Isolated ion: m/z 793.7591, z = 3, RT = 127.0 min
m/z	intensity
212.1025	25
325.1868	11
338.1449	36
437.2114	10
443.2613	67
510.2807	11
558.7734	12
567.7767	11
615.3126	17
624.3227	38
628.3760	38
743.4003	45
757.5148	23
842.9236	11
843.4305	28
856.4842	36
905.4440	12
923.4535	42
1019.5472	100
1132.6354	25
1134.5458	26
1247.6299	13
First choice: EAHVGLTGGTPNLIYIDGKPAQK
P(correct): 90%
Calculated mass: 2378.2594 Da
Matched intensity: 90%
Cleavages seen: 10 of 22
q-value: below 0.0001
Source protein: 4-hydroxy-3-methylbut-2-en-1-yl diphosphate synthase (flavodoxin) (ispG, Q88PJ7)
Labelled peaks:
443.26  y4+
628.38  y6+
743.40  y7+
856.48  y8+
1019.55  y9+
510.28  y9++
1132.64  y10+
338.14  b3+
437.21  b4+
923.45  b10+
1134.55  b12+
567.78  b12++
1247.63  b13+
624.32  b13++
905.44  b10-H2O+
558.77  b12-H2O++
615.31  b13-H2O++
212.10  int PN
325.19  int PNL

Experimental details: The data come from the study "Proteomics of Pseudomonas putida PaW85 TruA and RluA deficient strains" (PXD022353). This one is from Pseudomonas putida KT2440. Sample conditions: strain: PaW85 (KT2440 isogenic); material: whole cells; genotype: wild type; medium: M9 glucose + casamino acids; time: mid-log phase. The digestion used trypsin. Data were collected on LTQ Orbitrap XL.